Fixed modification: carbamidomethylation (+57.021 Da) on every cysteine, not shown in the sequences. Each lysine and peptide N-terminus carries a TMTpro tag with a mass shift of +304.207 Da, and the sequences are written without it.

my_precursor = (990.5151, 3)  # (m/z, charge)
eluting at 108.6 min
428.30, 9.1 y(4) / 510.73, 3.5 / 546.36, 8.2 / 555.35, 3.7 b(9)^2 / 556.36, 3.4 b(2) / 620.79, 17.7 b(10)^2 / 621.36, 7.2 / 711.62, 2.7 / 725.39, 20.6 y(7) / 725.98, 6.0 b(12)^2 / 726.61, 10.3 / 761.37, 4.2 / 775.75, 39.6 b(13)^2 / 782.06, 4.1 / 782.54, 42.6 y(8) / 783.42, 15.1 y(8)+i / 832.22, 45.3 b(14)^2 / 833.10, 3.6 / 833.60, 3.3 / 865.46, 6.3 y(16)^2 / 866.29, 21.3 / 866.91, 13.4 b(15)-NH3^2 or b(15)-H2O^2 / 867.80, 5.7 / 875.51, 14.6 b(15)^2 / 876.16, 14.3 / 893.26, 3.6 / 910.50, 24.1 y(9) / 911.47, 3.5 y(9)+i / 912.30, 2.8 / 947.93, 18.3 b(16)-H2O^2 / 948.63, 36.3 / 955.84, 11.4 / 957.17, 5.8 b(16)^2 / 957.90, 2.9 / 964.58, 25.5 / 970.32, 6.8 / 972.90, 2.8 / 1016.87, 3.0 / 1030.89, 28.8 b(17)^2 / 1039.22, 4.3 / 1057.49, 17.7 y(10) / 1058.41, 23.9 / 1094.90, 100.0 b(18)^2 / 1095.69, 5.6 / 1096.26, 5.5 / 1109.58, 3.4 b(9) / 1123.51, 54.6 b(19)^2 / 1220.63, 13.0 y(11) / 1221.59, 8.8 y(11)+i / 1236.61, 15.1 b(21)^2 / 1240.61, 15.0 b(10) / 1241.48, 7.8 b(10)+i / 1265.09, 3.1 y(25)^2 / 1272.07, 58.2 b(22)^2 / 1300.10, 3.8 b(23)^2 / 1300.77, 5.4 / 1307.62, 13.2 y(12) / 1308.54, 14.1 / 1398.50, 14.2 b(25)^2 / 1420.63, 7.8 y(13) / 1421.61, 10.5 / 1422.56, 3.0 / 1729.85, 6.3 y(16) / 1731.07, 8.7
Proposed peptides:
- HNPGGPSSAMPLVLSYFQGPEAGPVR (99%)
PTMs: only the fixed ones
Formula: C127[13C]7H206N34[15N]2O38S
Mass error: +1.5 ppm
Backbone bonds with an ion: 16 of 25
Protein: Retinol-binding protein 3 (Rbp3, P49194)
Location: 478-503
Species: Mus musculus
Measured neutral mass: 2968.523 Da

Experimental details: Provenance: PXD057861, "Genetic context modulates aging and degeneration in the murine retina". This sample is of Mus musculus origin. Sample conditions: material: retina; mixed conditions: nine mouse strains at 4, 12 and 18 months, both sexes, plus pooled carrier channel. Digestion of the proteins employed trypsin. How were the spectra acquired? On Orbitrap Eclipse, using CID. The fragment scans are low resolution (about ±0.5 m/z).